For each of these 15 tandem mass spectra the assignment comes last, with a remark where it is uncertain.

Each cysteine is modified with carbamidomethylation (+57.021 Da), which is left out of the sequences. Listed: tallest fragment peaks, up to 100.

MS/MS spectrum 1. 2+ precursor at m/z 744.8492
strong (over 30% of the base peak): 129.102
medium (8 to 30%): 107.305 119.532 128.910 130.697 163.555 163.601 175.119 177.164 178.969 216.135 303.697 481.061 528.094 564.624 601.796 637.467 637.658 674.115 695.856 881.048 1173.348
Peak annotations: no ion series assigned
Candidate: unidentified

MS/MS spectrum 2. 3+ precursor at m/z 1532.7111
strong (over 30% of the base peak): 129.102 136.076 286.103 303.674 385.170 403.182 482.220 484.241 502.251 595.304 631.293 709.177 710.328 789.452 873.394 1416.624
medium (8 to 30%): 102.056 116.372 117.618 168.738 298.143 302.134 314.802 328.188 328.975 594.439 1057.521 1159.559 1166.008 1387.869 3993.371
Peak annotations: no ion series assigned
Candidate: none found

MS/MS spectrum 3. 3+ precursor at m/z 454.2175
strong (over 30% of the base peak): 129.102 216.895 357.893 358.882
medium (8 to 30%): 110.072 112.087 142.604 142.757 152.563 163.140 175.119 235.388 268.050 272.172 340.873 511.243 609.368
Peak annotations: no ion series assigned
Candidate: no confident match

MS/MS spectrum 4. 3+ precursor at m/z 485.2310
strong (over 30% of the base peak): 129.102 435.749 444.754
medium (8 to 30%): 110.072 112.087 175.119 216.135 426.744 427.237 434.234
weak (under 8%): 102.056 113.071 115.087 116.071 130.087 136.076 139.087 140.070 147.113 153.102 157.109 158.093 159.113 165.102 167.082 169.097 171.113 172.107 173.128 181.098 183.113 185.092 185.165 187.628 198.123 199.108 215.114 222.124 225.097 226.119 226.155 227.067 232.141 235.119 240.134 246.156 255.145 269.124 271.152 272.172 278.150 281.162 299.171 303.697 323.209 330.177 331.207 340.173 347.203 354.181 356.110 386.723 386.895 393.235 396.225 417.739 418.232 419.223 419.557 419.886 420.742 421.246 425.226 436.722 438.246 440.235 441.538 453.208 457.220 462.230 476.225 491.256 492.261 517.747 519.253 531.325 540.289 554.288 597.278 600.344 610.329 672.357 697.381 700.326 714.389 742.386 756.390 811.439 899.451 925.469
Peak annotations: no ion series assigned
Candidate: unknown

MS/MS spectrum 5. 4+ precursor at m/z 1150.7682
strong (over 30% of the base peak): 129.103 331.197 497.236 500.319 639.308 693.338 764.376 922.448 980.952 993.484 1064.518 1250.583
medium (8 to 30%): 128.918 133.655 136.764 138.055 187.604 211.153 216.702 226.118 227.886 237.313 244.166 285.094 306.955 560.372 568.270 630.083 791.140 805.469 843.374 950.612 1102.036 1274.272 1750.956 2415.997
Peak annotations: no ion series assigned
Candidate: no reliable match

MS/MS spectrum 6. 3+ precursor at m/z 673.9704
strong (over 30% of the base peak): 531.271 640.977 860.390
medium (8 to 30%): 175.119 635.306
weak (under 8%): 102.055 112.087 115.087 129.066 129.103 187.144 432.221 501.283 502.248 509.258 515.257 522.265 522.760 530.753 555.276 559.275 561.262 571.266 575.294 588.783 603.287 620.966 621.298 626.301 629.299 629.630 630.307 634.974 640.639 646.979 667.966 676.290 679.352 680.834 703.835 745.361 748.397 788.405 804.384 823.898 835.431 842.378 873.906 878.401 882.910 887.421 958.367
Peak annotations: no ion series assigned
Candidate: none found

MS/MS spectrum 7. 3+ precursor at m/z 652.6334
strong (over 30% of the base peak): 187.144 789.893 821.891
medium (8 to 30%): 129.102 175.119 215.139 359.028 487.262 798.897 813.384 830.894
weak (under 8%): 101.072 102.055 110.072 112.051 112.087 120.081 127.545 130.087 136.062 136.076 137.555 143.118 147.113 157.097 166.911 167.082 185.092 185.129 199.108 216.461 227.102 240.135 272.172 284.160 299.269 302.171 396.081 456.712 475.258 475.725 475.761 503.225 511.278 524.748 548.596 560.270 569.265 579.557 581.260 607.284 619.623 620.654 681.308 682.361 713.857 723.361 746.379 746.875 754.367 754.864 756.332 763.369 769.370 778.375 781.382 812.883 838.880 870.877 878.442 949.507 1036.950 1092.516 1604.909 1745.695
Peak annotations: no ion series assigned
Candidate: no peptide assigned

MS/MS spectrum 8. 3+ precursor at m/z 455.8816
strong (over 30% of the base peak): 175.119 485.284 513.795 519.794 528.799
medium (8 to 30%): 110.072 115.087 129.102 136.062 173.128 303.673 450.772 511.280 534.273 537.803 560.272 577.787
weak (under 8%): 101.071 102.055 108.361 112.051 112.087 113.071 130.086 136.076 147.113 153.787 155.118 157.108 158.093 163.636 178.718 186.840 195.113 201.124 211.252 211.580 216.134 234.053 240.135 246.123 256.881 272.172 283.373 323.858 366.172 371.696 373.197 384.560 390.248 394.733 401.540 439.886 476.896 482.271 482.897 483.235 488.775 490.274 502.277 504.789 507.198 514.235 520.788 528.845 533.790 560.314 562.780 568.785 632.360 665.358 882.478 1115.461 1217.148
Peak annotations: no ion series assigned
Candidate: no peptide assigned

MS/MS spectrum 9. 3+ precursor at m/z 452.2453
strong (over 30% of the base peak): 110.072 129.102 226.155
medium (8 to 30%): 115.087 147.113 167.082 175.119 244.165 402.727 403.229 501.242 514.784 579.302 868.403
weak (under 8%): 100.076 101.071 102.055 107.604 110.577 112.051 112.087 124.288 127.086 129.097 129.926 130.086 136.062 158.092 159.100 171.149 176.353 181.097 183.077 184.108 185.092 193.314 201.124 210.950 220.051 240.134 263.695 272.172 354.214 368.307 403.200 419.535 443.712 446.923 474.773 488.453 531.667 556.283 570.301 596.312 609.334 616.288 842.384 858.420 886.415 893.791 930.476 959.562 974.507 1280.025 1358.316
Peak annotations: no ion series assigned
Candidate: none found

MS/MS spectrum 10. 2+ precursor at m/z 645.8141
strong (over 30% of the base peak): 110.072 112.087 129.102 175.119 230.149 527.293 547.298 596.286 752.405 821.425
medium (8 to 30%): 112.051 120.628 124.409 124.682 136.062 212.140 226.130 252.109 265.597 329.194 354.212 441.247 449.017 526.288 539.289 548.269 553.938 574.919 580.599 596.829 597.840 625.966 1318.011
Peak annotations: no ion series assigned
Candidate: none found

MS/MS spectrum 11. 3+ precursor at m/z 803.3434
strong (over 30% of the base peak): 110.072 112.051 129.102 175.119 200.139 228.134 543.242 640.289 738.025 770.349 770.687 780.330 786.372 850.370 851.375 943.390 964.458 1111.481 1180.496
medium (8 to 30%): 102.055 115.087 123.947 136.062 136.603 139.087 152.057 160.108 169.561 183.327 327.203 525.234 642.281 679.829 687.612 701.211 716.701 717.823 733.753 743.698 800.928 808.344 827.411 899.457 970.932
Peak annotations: no ion series assigned
Candidate: unknown

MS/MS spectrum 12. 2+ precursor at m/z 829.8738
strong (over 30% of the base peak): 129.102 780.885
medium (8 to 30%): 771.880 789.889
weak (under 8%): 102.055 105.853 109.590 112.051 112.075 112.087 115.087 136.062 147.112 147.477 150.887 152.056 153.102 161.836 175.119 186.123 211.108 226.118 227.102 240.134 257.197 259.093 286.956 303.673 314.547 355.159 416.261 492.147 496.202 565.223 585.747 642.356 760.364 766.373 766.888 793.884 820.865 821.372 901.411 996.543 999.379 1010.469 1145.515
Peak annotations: no ion series assigned
Candidate: unassigned

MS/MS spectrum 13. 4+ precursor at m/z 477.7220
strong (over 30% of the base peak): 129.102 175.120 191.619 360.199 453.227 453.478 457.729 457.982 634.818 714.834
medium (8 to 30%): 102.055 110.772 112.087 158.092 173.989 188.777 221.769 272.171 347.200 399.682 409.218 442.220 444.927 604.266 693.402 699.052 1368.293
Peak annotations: no ion series assigned
Candidate: no confident match

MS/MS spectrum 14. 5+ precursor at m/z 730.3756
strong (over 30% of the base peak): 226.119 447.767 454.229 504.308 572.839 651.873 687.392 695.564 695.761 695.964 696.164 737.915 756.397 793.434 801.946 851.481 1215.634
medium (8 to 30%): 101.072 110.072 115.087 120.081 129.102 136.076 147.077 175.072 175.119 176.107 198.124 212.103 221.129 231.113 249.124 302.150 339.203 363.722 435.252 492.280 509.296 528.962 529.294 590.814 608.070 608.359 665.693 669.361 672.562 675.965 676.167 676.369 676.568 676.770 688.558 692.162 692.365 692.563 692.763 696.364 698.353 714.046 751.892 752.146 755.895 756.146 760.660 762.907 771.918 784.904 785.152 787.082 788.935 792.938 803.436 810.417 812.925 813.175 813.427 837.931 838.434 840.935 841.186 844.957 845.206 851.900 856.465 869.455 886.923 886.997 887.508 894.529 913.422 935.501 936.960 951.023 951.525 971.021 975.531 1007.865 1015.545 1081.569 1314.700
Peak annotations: 175.12 y1+, 363.72 y7++, 894.53 y9+, 447.77 y9++, 504.31 y10++, 572.84 y11++, 608.36 y12++, 651.87 y13++, 687.39 y14++, 737.92 y15++, 492.28 y15+++, 801.95 y16++, 851.48 y17++, 887.00 y18++, 951.02 y19++, 1015.55 y20++, 787.08 y23+++, 695.56 y32^5, 175.07 b2+, 838.43 b8+, 792.94 y16-H2O++, 793.43 y16-NH3++, 147.08 a2+, 339.20 internal PQL, 454.23 internal PQLD, 101.07 Q immonium, 110.07 H immonium, 695.76 y32^5 M+1, 695.96 y32^5 M+2, 696.16 y32^5 M+3, 887.51 y18++ M+1, 951.53 y19++ M+1
Candidate: SSPQLDPLRKS(+79.97)PTMEQAVQTASAHLPAPAAVGRR
Posterior probability: 0.70
Alternatives: SS(+79.97)PQLDPLRKSPTMEQAVQTASAHLPAPAAVGRR (confidence 0.20)
These differ only in where the modification sits.

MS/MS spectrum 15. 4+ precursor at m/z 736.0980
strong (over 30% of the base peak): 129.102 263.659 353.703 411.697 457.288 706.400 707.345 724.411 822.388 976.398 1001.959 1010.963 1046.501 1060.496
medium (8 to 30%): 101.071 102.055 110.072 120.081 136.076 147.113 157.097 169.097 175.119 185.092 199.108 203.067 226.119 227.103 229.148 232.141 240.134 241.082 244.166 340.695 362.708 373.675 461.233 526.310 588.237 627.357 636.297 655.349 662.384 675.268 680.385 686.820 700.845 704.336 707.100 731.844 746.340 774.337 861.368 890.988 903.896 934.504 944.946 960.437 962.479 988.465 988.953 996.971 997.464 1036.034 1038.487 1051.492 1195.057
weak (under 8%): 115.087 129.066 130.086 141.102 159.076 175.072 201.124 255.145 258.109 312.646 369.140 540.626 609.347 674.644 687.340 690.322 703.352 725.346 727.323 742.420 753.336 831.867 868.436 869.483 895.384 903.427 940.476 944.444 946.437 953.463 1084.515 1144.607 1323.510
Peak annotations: 175.12 y1+, 232.14 y2+, 457.29 y4+, 229.15 y4++, 312.65 y5++, 822.39 y7+, 411.70 y7++, 461.23 y8++, 540.63 y15+++, 1084.52 y21++, 707.35 y28++++, 203.07 b2+, 588.24 b6+, 675.27 b7+, 774.34 b8+, 861.37 b9+, 976.40 b10+, 831.87 b17++, 903.90 b19++, 960.44 b20++, 1010.96 b21++, 1060.50 b22++, 526.31 y5-H3PO4+, 263.66 y5-H3PO4++, 627.36 y6-H3PO4+, 724.41 y7-H3PO4+, 362.71 y7-H3PO4++, 890.99 y18-H3PO4++, 934.50 y19-H3PO4++, 895.38 b19-NH3++, 1001.96 b21-H2O++, 1051.49 b22-H2O++, 175.07 a2+, 746.34 a8+, 731.84 p-NH3++++, 199.11 internal PT, 201.12 internal TV
Candidate: DSGRGDSVSDSGSDALRSGLTVPTS(+79.97)PKGR
Posterior probability: 0.98
Formula: C114H194N39O50P; Theoretical neutral mass: 2940.3574 Da; Explained intensity: 53%

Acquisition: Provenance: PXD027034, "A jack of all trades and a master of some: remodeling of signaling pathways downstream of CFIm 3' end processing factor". The sample originates from Homo sapiens. The peptides were measured on Q Exactive HF.